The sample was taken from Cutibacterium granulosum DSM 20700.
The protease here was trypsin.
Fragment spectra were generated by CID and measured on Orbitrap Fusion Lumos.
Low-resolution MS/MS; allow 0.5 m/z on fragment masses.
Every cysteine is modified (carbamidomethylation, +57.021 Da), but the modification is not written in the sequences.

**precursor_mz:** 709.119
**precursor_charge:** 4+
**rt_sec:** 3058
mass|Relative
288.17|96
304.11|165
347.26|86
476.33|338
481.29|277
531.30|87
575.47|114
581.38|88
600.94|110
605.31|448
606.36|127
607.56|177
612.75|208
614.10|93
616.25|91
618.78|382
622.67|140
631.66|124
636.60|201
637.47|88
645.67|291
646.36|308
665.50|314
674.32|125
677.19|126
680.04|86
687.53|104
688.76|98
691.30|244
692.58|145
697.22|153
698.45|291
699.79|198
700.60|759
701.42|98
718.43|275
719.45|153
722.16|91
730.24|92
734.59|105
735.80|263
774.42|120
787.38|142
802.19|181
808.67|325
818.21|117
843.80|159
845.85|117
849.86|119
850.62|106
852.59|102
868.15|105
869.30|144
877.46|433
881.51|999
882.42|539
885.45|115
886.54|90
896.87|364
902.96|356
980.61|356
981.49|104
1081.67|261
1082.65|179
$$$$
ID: KGVEVVTGGRDDLAAFHTVYLETAER (high, 99%)
Modified residues: none
Formula: C124H197N35O41
Calculated mass: 2832.4406 Da
Matched intensity: 36%
Bond coverage: 9 of 25
Residues whose order the peaks leave open: K1-D12, L13-F16, T23-A24, E25-R26
Identified fragments: 881.51 [y7+] | 882.42 [y7+ isotope] | 605.31 [y5+] | 618.78 [b18+++] | 980.61 [y8+] | 476.33 [y4+] | 808.67 [b16++] | 718.43 [y6+] | 1081.67 [y9+] | 1082.65 [y9+ isotope] | 607.56 [b12++] | 304.11 [y2+] | 719.45 [y6+ isotope] | 606.36 [y5+ isotope] | 981.49 [y8+ isotope]